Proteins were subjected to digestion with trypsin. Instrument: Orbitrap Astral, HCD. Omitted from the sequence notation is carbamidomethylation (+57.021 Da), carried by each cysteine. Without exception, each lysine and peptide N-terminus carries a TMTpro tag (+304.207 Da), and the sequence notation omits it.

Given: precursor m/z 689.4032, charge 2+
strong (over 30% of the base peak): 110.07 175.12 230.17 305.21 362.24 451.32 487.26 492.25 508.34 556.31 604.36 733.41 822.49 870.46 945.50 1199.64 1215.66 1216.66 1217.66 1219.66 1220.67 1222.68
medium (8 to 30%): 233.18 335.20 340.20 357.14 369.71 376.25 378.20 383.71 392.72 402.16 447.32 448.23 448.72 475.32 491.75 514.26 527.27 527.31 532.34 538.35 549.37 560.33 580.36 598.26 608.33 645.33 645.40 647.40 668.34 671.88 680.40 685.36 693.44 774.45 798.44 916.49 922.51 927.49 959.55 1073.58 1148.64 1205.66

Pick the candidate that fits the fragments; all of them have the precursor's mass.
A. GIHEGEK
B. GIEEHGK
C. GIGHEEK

Best fit: B

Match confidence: confident, 99%
Peak identities:
m/z 451.32: y1
m/z 508.34: y2
m/z 645.40: y3
m/z 774.45: y4
m/z 362.24: b1
m/z 475.32: b2
m/z 604.36: b3
m/z 733.41: b4
m/z 870.46: b5
m/z 927.49: b6
m/z 447.32: a2
m/z 680.40: precursor-H2O++
m/z 110.07: Imm-H
m/z 305.21: intact tag